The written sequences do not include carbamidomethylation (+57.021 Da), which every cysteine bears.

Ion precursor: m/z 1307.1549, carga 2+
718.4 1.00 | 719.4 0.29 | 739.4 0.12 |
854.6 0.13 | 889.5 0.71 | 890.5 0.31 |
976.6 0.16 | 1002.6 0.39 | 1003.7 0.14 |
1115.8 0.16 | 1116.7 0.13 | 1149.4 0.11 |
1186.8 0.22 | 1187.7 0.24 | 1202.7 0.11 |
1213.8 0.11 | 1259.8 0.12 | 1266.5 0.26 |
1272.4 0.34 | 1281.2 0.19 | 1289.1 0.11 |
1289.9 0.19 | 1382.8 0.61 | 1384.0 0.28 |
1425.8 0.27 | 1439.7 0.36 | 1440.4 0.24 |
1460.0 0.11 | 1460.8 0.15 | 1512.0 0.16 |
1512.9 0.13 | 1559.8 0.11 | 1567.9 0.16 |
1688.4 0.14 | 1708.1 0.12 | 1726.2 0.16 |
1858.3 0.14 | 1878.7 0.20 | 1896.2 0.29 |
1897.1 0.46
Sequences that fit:
1) DVNTLTIDTEEPVALIGNPPYGER | high
Mods: none; Formula: C114H181N29O41; Mass error: -0.7 ppm; Share of listed intensity explained: 57%; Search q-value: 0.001; From protein: Uncharacterized protein (NWMN_1354, A0A0H3KCS1); Residues: 285-308; Protein's organism: Staphylococcus aureus; Order not fixed by the main ion series: D1-E10, P12-V13, G17-N18, P19-R24
Interpreted peaks:
718.4 1.00 <y6> | 719.4 0.29 <y6 13C> | 739.4 0.12 <b7-H2O> |
854.6 0.13 <b8-H2O> | 889.5 0.71 <y8> | 890.5 0.31 <y8 13C> |
976.6 0.16 <y18-H2O^2+> | 1002.6 0.39 <y9> | 1003.7 0.14 <y9 13C> |
1115.8 0.16 <y10> | 1116.7 0.13 <y10 13C> | 1149.4 0.11 <?> |
1186.8 0.22 <y11> | 1187.7 0.24 <?> | 1202.7 0.11 <?> |
1213.8 0.11 <b11-H2O> | 1259.8 0.12 <?> | 1266.5 0.26 <?> |
1272.4 0.34 <?> | 1281.2 0.19 <?> | 1289.1 0.11 <?> |
1289.9 0.19 <?> | 1382.8 0.61 <y13> | 1384.0 0.28 <y13 13C> |
1425.8 0.27 <?> | 1439.7 0.36 <?> | 1440.4 0.24 <?> |
1460.0 0.11 <?> | 1460.8 0.15 <?> | 1512.0 0.16 <y14> |
1512.9 0.13 <y14 13C> | 1559.8 0.11 <?> | 1567.9 0.16 <?> |
1688.4 0.14 <?> | 1708.1 0.12 <b16-NH3> | 1726.2 0.16 <?> |
1858.3 0.14 <?> | 1878.7 0.20 <?> | 1896.2 0.29 <b18> |
1897.1 0.46 <?>

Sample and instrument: The sample originates from Staphylococcus aureus subsp. aureus str. Newman. The protease here was trypsin. Expect fragment mass errors of up to 0.5 m/z.